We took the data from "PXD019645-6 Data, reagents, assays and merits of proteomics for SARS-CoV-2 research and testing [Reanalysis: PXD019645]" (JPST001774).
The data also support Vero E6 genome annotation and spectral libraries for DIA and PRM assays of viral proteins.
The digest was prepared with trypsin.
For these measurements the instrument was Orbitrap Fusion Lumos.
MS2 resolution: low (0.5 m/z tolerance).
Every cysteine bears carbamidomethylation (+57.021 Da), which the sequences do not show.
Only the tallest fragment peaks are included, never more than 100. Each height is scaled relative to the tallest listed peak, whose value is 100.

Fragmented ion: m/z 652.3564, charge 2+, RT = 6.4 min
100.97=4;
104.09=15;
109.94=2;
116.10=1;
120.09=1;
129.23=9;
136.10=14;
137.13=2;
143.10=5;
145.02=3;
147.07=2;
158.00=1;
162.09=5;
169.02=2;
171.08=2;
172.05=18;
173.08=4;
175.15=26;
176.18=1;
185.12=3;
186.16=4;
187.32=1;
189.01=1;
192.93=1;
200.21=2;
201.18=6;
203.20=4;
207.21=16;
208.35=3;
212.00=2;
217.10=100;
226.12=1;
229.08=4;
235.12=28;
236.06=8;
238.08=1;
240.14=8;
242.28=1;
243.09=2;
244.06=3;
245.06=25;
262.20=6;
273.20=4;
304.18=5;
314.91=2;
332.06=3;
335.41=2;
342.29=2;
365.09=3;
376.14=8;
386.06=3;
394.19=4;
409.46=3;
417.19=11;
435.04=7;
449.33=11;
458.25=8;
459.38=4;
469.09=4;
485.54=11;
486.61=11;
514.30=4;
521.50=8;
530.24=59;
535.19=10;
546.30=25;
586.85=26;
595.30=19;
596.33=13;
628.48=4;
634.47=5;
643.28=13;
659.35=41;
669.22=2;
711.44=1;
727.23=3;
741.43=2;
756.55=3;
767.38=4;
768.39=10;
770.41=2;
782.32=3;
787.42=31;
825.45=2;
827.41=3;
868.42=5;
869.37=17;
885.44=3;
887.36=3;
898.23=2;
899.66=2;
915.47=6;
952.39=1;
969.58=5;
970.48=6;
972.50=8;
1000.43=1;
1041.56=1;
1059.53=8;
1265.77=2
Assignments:
175.15: y1
217.10: a2
245.06: b2
332.06: b3
394.19: y6^2
417.19: y3
449.33: y7-H2O^2
458.25: y7^2
521.50: y9-H2O^2
530.24: y9^2
546.30: y4
586.85: y10^2
643.28: prec-H2O^2
659.35: y5
741.43: b7-NH3
770.41: y6-NH3
787.42: y6
869.37: b8-H2O
887.36: b8
915.47: y7
972.50: y8
1041.56: y9-H2O
1059.53: y9
Ranking: {"MISGQKLEIER": "almost certain"}
PTMs: none
Monoisotopic mass: 1302.6966 Da
Mass error: +1.3 ppm
Backbone bonds with an ion: 9 of 10
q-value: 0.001
Precursor neutral mass: 1302.698 Da